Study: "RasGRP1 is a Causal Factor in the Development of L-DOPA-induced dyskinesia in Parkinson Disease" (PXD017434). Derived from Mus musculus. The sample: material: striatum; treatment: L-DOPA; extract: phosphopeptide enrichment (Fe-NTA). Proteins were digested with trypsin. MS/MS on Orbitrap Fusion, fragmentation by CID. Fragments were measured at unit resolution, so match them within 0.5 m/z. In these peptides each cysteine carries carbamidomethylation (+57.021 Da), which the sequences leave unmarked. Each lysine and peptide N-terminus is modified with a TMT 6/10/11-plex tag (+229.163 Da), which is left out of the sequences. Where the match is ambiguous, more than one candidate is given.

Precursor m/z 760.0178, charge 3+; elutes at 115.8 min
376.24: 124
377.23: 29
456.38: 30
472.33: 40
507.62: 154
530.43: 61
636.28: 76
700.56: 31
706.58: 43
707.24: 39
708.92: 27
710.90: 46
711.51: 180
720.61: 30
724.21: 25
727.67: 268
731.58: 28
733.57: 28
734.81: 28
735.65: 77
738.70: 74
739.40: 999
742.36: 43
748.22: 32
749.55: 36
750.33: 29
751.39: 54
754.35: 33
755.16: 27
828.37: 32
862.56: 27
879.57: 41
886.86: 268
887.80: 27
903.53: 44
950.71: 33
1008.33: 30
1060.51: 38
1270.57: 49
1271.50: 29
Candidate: DVEM[Oxidation]GNS[Phospho]VIEENEMK
Reliability: 0.99
Other candidates: none close
Modifications: oxidation on M4 and phosphorylation on S7
Molecular formula: C85[13C]8H155N20[15N]2O37PS2
Calculated monoisotopic mass: 2277.0312 Da
Error: +0.2 ppm
Matched intensity: 34%
Taxon: Mus musculus
Precursor neutral mass: 2277.032 Da
Order taken from the database: D1-G5, N6-I9, E11-N12
Identified fragments:
y1	376.24
y1 M+1	377.23
y2	507.62
y3	636.28
b10(2+)	700.56
precursor-H3PO4(3+)	727.67
y10(2+)	751.39
y5	879.57
b13(2+)	886.86
b9	1270.57
b9 M+1	1271.50